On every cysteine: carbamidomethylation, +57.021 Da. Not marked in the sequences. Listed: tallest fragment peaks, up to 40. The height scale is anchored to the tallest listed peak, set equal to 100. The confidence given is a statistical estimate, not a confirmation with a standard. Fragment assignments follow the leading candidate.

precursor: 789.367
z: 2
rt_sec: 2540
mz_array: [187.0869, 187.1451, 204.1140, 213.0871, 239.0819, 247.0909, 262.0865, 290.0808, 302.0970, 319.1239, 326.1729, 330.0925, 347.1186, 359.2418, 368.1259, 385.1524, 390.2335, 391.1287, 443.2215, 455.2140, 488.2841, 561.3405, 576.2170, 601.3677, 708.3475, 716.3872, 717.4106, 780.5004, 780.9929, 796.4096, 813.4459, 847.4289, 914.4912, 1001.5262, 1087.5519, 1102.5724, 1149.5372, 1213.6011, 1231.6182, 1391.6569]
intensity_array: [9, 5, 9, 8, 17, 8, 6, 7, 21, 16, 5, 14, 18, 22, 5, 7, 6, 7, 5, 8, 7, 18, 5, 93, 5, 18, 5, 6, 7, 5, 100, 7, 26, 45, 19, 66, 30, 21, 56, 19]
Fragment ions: y7 813.4459 | y5 601.3677 | y10 1102.5724 | y11 1231.6182 | y9 1001.5262 | y8 914.4912 | y3 359.2418 | y11-H2O 1213.6011 | y12 1391.6569 | y6 716.3872 | b2 347.1186 | a2 319.1239 | int PD 213.0871 | int PDLE 455.2140 | int CE 290.0808 | y4 488.2841 | int CET 391.1287 | int CE-CO 262.0865 | y7-NH3 796.4096 | int PDL 326.1729
Peptide call: WCETSTPDLELAR
Estimated confidence: 0.99
Calculated mass: 1576.7192 Da
Intensity explained: 73%
Observed mass: 1576.719 Da
Peptide ends: one end was not made by the enzyme
Order not shown by the fragments: L11-R13

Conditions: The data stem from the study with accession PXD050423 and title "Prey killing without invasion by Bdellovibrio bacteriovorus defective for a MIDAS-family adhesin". Proteomics of empty E. coli prey bdelloplasts left after predation by a Bdellovibrio bacteriovorus mutant lacking the MIDAS adhesin gene bd0875. The aim was to show that predator proteins secreted during failed invasion remain in the dead prey. A single enriched sample was analysed. Sample conditions: organism: Escherichia coli prey with Bdellovibrio bacteriovorus predator; strain: B. bacteriovorus HD100 Δbd0875 on E. coli S17-1; material: empty bdelloplasts enriched by Percoll gradient; genotype: predator deletion of bd0875 (MIDAS adhesin). The digesting enzyme was trypsin. Setup: Q Exactive, HCD.